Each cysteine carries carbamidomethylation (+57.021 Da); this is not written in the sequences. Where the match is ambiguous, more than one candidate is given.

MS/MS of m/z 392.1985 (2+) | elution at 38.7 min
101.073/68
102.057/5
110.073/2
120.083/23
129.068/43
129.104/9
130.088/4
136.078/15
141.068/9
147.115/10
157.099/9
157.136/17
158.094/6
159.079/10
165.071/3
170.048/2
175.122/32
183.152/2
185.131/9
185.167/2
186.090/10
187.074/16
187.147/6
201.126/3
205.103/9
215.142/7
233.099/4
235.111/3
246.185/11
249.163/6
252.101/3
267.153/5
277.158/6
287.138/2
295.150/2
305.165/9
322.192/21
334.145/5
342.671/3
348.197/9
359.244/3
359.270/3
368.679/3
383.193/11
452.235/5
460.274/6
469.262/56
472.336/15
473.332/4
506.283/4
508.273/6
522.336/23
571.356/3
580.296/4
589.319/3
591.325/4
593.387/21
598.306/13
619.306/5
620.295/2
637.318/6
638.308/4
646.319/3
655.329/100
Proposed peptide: GAGEFFR (99%)
PTMs: none
Calculated monoisotopic mass: 782.3711 Da
Mass error: +14.4 ppm
Intensity explained: 63%
Bond coverage: 5 of 6
Fragment ions: 101.07 is a2 | 102.06 is imm. E | 120.08 is imm. F | 129.07 is b2 | 158.09 is a3 | 159.08 is int GE-CO | 175.12 is y1 | 186.09 is b3 | 187.07 is int GE | 267.15 is int FF-CO | 295.15 is int FF | 305.17 is y2-NH3 | 322.19 is y2 | 334.15 is int GEF | 383.19 is parent-H2O^2 | 452.24 is y3-NH3 | 469.26 is y3 | 580.30 is y4-H2O | 598.31 is y4 | 637.32 is y5-H2O | 638.31 is y5-NH3 | 655.33 is y5

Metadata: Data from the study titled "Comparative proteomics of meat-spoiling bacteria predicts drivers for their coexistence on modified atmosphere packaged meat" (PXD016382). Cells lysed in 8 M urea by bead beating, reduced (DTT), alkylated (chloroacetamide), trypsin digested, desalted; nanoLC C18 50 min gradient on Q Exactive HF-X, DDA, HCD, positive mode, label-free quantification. The protein sample was treated with trypsin for digestion. The peptide ions were fragmented by HCD; the mass spectrometer was Q Exactive HF-X.